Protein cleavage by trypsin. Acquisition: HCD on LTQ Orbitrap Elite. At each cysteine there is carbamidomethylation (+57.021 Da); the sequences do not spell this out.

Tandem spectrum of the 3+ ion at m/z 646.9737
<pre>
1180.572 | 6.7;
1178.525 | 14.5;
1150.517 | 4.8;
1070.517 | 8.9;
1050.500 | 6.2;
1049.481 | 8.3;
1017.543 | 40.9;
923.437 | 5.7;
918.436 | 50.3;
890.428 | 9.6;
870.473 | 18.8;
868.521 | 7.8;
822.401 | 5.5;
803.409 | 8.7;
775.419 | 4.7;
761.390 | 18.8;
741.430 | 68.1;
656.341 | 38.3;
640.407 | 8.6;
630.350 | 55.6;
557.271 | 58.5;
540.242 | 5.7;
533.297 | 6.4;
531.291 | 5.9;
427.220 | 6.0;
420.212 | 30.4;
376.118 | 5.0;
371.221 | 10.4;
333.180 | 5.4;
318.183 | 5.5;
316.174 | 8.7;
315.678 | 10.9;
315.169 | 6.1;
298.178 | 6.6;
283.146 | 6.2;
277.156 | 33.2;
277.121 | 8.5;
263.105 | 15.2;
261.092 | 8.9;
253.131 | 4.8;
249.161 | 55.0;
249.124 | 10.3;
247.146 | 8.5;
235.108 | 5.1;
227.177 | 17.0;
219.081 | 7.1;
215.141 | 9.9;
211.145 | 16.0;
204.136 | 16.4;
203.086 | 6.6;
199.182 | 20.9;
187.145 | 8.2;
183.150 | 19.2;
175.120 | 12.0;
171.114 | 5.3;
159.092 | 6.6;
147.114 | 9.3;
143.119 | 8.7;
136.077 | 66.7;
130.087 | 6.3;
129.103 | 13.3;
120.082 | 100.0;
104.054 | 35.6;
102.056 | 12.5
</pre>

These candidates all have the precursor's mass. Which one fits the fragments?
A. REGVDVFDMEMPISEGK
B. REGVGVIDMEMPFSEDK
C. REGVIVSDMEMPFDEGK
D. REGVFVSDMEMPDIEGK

REGVDVFDMEMPISEGK, choice A. The number of matched b and y ions is 15 for A, 1 for B, 5 for C and 8 for D.

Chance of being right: 99%
Matched peaks: 102.06 (imm E), 104.05 (imm M), 120.08 (imm F), 129.10 (y1-H2O), 130.09 (y1-NH3), 147.11 (y1), 183.15 (internal PI-CO), 204.14 (y2), 211.15 (internal PI), 235.11 (internal FD-CO), 247.15 (internal VF), 261.09 (internal ME), 263.11 (internal FD), 298.18 (internal PIS), 315.17 (y3-H2O), 315.68 (y6++), 333.18 (y3), 376.12 (internal DME), 420.21 (y4), 427.22 (internal PISE), 533.30 (y5), 540.24 (b5-NH3), 557.27 (b5), 630.35 (y6), 656.34 (b6), 761.39 (y7), 775.42 (a7), 803.41 (b7), 890.43 (y8), 918.44 (b8), 1049.48 (b9), 1178.53 (b10)
Another precursor seems to contribute: LYFEPINLER (2+, m/z 647.35): 175.12 (y1), 277.16 (b2), 531.29 (y4), 741.43 (y6), 870.47 (y7), 1017.54 (y8)